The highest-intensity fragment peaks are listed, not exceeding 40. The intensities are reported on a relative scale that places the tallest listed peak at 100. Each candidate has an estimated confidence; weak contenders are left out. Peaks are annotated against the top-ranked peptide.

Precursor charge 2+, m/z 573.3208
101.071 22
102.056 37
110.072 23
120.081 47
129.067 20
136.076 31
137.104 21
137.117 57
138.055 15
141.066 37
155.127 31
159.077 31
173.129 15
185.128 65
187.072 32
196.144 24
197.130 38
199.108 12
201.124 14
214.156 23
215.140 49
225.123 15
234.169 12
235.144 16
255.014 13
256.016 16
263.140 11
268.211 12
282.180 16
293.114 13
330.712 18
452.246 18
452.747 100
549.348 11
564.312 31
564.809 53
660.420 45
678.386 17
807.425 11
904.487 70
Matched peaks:
- 185.13: y1
- 660.42: y5
- 330.71: y5++
- 904.49: y7
- 452.75: y7++
- 225.12: b2-NH3
- 101.07: a1
- 214.16: a2
- 564.31: precursor-H2O++
- 564.81: precursor-NH3++
- 102.06: Imm-E
Putative peptide: QLDEPK(+8.01)LER(+10.01) [probable]
Error: +5.5 ppm
Cleavages seen: 3 of 8
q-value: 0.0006
Source protein: Eukaryotic translation initiation factor 4B (EIF4B, P23588)
Residues: 390-398
Stretches of unproven order: Q1-L2, D3-E4, P5-E8

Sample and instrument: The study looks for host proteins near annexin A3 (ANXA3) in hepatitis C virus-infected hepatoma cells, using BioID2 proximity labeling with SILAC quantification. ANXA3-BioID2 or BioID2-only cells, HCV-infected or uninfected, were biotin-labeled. Sample conditions: organism: Homo sapiens; hepatitis C virus; strain: Huh7.5; material: cell lysate streptavidin pull-down; extract: biotinylated proteins, streptavidin enrichment, in-gel trypsin digest. Proteolysis: trypsin. Setup: Q Exactive, HCD.